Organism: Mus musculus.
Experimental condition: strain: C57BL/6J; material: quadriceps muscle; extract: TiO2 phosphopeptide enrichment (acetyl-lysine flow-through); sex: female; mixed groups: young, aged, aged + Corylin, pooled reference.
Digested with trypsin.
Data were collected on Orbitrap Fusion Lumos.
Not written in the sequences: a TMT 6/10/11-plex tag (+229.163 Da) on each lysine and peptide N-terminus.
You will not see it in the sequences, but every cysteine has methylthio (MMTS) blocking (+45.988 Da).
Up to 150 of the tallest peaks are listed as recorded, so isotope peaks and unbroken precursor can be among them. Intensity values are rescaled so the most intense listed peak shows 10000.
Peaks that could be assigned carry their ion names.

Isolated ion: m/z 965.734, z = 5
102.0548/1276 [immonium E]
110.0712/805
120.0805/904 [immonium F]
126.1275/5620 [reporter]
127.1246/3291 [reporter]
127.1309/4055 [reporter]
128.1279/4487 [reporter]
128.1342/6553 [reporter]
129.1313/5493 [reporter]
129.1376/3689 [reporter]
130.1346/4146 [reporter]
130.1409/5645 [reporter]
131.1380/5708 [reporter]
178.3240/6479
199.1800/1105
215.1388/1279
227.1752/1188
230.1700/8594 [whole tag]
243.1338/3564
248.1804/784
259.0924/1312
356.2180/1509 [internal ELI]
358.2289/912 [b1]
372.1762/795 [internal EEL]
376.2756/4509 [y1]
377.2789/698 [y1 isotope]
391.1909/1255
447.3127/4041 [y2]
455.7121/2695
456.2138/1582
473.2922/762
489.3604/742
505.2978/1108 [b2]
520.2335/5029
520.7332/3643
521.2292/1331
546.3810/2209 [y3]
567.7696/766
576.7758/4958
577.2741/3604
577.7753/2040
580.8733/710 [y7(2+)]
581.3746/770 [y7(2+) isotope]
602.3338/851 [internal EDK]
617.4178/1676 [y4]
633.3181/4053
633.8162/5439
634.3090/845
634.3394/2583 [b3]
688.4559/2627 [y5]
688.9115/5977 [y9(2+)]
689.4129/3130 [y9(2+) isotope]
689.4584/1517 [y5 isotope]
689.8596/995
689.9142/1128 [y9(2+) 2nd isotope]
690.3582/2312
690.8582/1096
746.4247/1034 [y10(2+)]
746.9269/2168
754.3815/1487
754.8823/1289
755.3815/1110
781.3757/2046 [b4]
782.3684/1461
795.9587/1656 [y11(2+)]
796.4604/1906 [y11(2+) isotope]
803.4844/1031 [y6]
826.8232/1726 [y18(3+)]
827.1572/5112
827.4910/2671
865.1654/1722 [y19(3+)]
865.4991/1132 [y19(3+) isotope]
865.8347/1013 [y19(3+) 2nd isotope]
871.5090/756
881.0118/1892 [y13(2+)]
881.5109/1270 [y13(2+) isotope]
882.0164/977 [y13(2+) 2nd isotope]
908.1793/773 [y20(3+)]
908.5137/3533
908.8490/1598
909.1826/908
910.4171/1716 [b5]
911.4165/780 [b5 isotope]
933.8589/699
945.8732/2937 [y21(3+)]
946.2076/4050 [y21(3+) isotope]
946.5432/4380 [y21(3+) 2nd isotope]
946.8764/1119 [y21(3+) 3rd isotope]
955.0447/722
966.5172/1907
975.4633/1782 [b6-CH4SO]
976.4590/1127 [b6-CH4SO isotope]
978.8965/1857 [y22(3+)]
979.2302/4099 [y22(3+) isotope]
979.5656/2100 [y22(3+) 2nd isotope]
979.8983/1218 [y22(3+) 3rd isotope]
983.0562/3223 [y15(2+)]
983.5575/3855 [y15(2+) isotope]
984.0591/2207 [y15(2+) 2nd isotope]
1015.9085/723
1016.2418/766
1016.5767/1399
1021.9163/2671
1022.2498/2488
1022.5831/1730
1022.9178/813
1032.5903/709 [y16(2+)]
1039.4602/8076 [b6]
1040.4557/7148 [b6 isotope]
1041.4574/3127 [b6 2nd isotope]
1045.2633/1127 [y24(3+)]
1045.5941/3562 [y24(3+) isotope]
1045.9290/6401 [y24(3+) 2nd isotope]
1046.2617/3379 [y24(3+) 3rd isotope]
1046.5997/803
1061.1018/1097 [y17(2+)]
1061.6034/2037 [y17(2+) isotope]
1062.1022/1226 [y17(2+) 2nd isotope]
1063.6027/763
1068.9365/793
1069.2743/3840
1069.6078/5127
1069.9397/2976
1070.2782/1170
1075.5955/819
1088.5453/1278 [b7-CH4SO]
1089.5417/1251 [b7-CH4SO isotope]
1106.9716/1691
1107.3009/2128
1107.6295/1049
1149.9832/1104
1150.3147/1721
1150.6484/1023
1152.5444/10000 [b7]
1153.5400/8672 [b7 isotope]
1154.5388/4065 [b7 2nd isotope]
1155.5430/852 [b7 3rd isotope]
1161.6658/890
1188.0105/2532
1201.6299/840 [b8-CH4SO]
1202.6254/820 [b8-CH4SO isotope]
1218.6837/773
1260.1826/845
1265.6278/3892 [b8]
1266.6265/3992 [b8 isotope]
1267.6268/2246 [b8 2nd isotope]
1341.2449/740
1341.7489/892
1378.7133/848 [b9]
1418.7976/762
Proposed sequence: QFEM(+15.99)EELILELAAQVLEDKGVGFGLVDSEKDAAVAK
Probability: 99%
Competing matches: none in contention
Modifications: oxidation on M4
Chemical formula: C205[13C]16H359N45[15N]4O67S
Calculated mass: 4823.6330 Da
Intensity explained: 64%
Bond coverage: 29 of 35
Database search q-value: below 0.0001
Species: Mus musculus